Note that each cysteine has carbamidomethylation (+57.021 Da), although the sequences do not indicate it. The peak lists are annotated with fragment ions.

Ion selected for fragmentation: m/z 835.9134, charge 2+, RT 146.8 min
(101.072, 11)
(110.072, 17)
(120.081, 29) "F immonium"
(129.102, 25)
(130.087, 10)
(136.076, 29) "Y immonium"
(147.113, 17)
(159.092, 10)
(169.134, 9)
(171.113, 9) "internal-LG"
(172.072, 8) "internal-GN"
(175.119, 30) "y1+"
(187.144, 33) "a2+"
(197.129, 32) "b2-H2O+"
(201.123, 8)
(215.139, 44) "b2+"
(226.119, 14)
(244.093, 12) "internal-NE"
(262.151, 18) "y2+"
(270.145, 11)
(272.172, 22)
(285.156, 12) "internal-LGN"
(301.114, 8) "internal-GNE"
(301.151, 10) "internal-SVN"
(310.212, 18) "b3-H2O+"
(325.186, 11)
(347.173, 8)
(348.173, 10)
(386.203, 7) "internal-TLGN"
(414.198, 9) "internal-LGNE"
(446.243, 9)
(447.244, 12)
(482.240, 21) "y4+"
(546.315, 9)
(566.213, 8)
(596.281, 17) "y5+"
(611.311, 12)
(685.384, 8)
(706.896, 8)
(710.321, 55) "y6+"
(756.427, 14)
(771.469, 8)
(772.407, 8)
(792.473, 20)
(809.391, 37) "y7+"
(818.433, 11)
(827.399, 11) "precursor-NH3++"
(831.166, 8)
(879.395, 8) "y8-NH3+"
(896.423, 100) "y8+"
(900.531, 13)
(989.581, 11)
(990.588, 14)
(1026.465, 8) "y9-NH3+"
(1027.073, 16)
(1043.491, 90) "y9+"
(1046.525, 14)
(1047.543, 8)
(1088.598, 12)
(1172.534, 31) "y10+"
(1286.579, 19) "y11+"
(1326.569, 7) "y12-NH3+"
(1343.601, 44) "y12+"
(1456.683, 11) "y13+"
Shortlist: {"LTLGNEFSVNNGYSR": 0.99}
PTMs: none
Formula: C72H111N21O25
Error: +3.7 ppm
Backbone bonds with an ion: 12 of 14
Protein: Exophilin-5 (EXPH5, Q8NEV8)
Position in protein: 1833-1847
Taxon: Homo sapiens
Measured neutral mass: 1669.812 Da
Stretches of unproven order: L1-T2, G12-Y13

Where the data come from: Organism: Homo sapiens. Sample details: material: cell line; strain: SNU119. Cleavage enzyme: trypsin. Fragmentation | HCD.